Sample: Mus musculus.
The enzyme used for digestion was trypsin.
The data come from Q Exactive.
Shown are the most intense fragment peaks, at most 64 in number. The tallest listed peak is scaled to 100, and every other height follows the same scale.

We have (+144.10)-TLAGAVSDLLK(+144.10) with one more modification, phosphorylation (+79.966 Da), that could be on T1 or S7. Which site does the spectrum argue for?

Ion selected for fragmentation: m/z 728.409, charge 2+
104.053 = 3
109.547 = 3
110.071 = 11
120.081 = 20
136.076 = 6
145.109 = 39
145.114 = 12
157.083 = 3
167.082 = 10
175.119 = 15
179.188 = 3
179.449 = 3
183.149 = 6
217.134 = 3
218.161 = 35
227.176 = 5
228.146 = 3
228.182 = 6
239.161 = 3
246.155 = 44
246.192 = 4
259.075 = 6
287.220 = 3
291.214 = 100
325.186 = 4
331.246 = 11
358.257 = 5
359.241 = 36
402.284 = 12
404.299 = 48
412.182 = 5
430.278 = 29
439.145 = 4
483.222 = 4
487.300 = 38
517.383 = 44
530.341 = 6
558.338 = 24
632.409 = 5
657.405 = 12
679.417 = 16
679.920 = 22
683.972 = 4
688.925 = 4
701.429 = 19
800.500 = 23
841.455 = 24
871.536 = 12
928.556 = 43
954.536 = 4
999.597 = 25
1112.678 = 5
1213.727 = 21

Evidence: b1+ at 246.155, b2+ at 359.241 and b4+ at 487.300. Fits S7. Does not fit T1. The modified residue is S7: (+144.10)-TLAGAVS(+79.97)DLLK(+144.10).

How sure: 99%
Annotation:
y1+	291.214
y2+	404.299
y3+	517.383
b1+	246.155
y8-H3PO4+	928.556
cleaved tag	145.109
b4+	487.300
b2+	359.241
a1+	218.161
b3+	430.278
y9-H3PO4+	999.597
b5+	558.338
b8-H3PO4+	841.455
y6-H3PO4+	800.500
parent-H3PO4++ 13C	679.920
y5-H3PO4+	701.429
parent-H3PO4++	679.417
y7-H3PO4+	871.536
b6+	657.405
a3+	402.284
a2+	331.246
a5+	530.341
y10-H3PO4+	1112.678
internal-LL	227.176
y4+	632.409
b9-H3PO4+	954.536